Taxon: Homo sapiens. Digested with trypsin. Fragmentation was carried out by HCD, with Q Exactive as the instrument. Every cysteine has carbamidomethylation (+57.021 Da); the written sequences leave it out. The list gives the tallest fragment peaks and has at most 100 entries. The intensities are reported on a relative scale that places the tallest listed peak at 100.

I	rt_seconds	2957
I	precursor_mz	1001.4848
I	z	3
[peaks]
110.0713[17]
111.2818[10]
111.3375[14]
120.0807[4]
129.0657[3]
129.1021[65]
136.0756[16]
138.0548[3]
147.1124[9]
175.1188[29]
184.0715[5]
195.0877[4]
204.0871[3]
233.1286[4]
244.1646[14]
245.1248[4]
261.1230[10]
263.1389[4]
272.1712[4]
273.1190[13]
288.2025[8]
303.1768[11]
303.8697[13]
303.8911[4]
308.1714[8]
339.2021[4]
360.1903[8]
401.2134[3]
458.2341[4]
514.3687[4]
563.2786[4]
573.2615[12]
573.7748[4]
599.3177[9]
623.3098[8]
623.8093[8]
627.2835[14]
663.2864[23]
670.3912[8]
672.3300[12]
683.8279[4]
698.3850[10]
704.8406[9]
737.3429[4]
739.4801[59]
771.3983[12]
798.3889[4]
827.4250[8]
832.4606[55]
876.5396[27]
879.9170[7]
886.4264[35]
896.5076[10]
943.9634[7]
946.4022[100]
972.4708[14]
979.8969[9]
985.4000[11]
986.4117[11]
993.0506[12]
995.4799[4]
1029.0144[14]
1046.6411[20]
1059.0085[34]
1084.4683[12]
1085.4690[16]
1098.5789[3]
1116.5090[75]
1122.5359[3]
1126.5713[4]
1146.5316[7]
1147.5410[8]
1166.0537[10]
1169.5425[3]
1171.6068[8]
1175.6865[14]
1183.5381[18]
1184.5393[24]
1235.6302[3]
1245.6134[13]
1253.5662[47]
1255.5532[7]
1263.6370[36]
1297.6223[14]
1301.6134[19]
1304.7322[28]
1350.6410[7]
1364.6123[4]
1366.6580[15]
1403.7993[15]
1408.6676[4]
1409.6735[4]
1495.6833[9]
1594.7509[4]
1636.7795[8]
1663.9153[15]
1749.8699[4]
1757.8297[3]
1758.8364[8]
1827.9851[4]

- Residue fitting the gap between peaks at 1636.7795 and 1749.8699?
  The two peaks differ by 113.0904; this matches leucine or isoleucine (L/I), residue mass 113.0841.

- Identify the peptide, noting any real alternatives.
  GSGAKGDVVDPYVYVEIHGIPADCAEQR
Conf.: near certain
Also possible: none in contention

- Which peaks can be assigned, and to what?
  imm H 110.07 | GA internal 129.07 | imm Y 136.08 | y1+ 175.12 | b3-H2O+ 184.07 | HG internal 195.09 | PY-CO internal 233.13 | a4+ 245.12 | PY internal 261.12 | YV internal 263.14 | b4+ 273.12 | y2+ 303.18 | IHG internal 308.17 | GIPA internal 339.20 | PYV internal 360.19 | b5+ 401.21 | b6+ 458.23 | b7+ 573.26 | b12++ 573.77 | b13++ 623.31 | b13++ isotope 623.81 | y11++ 627.28 | y5+ 663.29 | b8+ 672.33 | y12++ 683.83 | b14++ 704.84 | b9+ 771.40 | b10+ 886.43 | b18++ 943.96 | y8+ 946.40 | b19++ 972.47 | prec-H2O+++ 995.48 | b20++ 1029.01 | y18++ 1059.01 | y10+ 1116.51 | b12+ 1146.53 | b12+ isotope 1147.54 | y20++ 1166.05 | b13+ 1245.61 | y11+ 1253.57 | y23++ 1301.61 | b26++ 1350.64 | y12+ 1366.66 | b14+ 1408.67 | b14+ isotope 1409.67 | y13+ 1495.68 | y14+ 1594.75 | b16+ 1636.78 | b17+ 1749.87 | y15+ 1757.83